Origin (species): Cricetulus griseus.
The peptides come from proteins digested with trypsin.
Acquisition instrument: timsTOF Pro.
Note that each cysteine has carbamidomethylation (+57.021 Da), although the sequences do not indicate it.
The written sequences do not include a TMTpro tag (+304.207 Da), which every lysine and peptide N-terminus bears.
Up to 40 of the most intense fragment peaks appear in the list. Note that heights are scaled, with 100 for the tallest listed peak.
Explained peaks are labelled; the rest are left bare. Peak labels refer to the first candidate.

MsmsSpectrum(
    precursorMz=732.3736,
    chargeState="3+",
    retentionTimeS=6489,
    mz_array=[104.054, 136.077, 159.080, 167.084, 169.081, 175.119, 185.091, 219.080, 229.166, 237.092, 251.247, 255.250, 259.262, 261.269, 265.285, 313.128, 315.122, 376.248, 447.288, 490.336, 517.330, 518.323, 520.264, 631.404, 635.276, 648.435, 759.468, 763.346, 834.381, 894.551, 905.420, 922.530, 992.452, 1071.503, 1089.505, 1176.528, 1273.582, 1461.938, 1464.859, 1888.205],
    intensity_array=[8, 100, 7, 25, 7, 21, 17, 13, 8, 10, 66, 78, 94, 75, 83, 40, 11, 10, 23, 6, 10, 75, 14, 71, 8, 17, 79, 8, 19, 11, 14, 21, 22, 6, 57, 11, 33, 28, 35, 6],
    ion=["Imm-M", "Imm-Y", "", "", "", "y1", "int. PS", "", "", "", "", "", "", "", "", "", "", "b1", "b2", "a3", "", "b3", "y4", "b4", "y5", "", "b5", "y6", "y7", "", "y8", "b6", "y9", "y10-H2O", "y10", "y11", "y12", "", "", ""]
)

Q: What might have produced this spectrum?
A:
1) AAALQYPSPSAAQDMVDR	0.99

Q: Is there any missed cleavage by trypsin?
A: None were missed.